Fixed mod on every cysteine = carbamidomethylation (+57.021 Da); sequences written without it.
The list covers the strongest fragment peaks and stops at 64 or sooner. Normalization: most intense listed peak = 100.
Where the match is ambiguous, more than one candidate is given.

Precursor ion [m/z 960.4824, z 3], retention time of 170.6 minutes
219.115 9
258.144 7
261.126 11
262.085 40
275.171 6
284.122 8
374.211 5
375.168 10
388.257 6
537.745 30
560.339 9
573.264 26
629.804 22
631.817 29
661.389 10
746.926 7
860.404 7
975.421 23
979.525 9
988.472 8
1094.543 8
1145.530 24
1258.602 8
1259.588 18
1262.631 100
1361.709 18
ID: NMISGSAQADVALLM(+15.99)VPADGNFTTAIQK (90%)
Calculated monoisotopic mass: 2878.4205 Da
Backbone bonds with an ion: 12 of 27
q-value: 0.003
Observed mass: 2878.425 Da
Residues whose order the peaks leave open: N1-A9, V11-A12, L14-M15, P17-A18, G20-F22, T24-A25, Q27-K28
Interpreted peaks:
219.115 9 ?
258.144 7 y2-NH3
261.126 11 internal-LM(+15.99)
262.085 40 ?
275.171 6 y2
284.122 8 internal-PAD
374.211 5 internal-LLM(+15.99)
375.168 10 ?
388.257 6 y3
537.745 30 ?
560.339 9 y5
573.264 26 ?
629.804 22 ?
631.817 29 y12²⁺
661.389 10 y6
746.926 7 ?
860.404 7 b9
975.421 23 b10
979.525 9 y9
988.472 8 ?
1094.543 8 y10
1145.530 24 b12
1258.602 8 b13
1259.588 18 ?
1262.631 100 y12
1361.709 18 y13

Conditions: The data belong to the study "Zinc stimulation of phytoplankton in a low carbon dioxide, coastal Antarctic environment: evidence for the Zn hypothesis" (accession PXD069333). Experimental condition: organism: marine phytoplankton community (marine metagenome); material: seawater particulate biomass on GFF filter; setting: coastal Antarctic surface ocean, shipboard incubation; treatment: zinc. Proteins were subjected to digestion with trypsin. Instrument: Orbitrap Fusion.